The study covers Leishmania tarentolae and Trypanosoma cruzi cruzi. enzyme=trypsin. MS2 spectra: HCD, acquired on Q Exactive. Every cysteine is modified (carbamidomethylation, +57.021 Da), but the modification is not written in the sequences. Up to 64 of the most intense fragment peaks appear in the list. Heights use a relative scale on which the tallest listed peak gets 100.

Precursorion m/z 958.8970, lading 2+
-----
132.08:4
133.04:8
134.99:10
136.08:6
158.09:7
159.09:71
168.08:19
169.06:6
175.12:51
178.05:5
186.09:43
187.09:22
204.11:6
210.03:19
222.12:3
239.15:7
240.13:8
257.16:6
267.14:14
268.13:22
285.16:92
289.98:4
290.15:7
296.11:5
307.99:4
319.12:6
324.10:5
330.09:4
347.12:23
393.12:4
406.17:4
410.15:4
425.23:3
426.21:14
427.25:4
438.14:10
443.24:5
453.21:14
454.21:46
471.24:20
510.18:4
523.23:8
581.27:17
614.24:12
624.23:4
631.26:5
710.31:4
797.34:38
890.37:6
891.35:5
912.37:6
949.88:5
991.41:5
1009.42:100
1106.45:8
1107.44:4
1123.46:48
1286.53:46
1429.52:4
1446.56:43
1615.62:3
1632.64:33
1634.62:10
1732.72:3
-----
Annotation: 175.12 -> y1 | 290.15 -> y2 | 453.21 -> y3 | 581.27 -> y4 | 710.31 -> y5 | 797.34 -> y6 | 912.37 -> y7 | 1009.42 -> y8 | 1123.46 -> y9 | 1286.53 -> y10 | 1446.56 -> y11 | 1632.64 -> y12 | 186.09 -> b2 | 285.16 -> b3 | 471.24 -> b4 | 631.26 -> b5 | 991.41 -> y8-H2O | 1615.62 -> y12-NH3 | 168.08 -> b2-H2O | 169.06 -> b2-NH3 | 267.14 -> b3-H2O | 268.13 -> b3-NH3 | 454.21 -> b4-NH3 | 614.24 -> b5-NH3 | 890.37 -> b7-H2O | 891.35 -> b7-NH3 | 158.09 -> a2 | 257.16 -> a3 | 443.24 -> a4 | 296.11 -> internal-CY-CO | 319.12 -> internal-WC-CO | 324.10 -> internal-CY | 347.12 -> internal-WC | 438.14 -> internal-CYN | 510.18 -> internal-WCY | 133.04 -> C(cam) immonium | 136.08 -> Y immonium | 159.09 -> W immonium
Best candidate: QGVWCYNPDSEQYDR
Confidence in the match: firm
PTMs: only the fixed ones; Precursor error: -0.0 ppm; Share of listed intensity explained: 83%; Observed mass: 1915.779 Da; Residues the ladder does not order: Q1-G2